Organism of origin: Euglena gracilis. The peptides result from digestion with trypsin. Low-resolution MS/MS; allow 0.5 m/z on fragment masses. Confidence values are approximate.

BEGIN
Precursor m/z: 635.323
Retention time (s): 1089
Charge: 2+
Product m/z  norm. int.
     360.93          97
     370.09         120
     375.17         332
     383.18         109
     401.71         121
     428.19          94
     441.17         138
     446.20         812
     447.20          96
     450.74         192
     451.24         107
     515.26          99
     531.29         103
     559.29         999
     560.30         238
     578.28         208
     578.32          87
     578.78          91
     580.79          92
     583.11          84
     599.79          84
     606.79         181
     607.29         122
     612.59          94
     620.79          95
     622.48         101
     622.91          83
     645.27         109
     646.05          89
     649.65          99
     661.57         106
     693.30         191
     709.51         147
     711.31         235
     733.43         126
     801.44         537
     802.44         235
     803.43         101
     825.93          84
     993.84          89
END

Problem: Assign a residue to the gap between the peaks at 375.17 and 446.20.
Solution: gap=71.03; residue=alanine (A); residue mass=71.04

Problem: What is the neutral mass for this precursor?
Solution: In daltons, 1268.631, from (m/z − 1.00728) × 2.

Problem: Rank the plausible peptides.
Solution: (pyro)-QEEVK(gg)IAAER
Reliability: firm, 99%

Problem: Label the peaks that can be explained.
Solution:
| m/z | ion |
|---|---|
| 375.17 | y3 |
| 446.20 | y4 |
| 559.29 | y5 |
| 801.44 | y6 |
| 450.74 | y7++ |
| 515.26 | y8++ |
| 370.09 | b3 |
| 711.31 | b5 |
| 428.19 | y4-H2O |
| 693.30 | b5-H2O |
| 441.17 | a4 |
| 447.20 | y4 iso1 |
| 560.30 | y5 iso1 |
| 802.44 | y6 iso1 |

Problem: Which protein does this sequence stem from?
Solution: Paraflagellar rod protein PR40 (O81156), residues 295 to 304; number of other genes with the same peptide: 1.

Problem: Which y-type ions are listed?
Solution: y3, y4, y5, y6, y7 and y8.

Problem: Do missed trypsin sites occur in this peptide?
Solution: It has none.

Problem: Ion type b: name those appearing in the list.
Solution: b3 and b5.